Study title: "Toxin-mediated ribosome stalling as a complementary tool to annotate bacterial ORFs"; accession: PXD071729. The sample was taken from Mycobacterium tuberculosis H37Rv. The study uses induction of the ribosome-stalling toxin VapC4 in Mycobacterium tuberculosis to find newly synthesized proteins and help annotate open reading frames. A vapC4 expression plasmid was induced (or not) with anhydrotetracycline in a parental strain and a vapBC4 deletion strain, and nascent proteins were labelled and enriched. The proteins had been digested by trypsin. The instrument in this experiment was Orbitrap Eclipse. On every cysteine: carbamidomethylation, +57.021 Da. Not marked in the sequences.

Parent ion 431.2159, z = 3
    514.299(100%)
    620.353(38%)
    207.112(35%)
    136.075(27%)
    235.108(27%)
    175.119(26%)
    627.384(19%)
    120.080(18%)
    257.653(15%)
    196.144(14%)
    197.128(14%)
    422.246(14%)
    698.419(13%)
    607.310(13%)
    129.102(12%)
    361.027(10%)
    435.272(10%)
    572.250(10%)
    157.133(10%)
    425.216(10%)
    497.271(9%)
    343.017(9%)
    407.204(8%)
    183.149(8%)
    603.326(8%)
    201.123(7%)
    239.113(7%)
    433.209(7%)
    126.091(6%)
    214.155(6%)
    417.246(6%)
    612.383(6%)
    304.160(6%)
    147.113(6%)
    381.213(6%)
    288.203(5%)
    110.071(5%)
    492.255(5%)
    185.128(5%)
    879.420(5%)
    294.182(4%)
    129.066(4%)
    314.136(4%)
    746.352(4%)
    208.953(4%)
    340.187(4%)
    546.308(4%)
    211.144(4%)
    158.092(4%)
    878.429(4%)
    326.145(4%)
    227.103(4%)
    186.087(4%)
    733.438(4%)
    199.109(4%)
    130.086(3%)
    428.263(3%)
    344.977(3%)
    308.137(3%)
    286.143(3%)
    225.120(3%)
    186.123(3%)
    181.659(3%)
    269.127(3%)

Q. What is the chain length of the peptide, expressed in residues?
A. Residue count: 11.

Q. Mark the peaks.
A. 147.11 = y(1) +K; 294.18 = y(2) +F; 381.21 = y(3) +S; 607.31 = y(5) +PE; 304.16 = y(5)^2+; 239.11 = b(2) +TH; 326.15 = b(3) +S; 425.22 = b(4) +V; 572.25 = b(5) +M(+15.99); 129.10 = y(1)-H2O; 130.09 = y(1)-NH3; 308.14 = b(3)-H2O; 407.20 = b(4)-H2O; 110.07 = immonium H; 120.08 = immonium F

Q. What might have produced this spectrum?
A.
1. THSVM(+15.99)LPESFK | secure
Probable second peptide in the scan: YAIPIER (2+), giving 175.12 = y(1); 235.11 = b(2); 417.25 = y(3); 514.30 = y(4); 627.38 = y(5); 698.42 = y(6)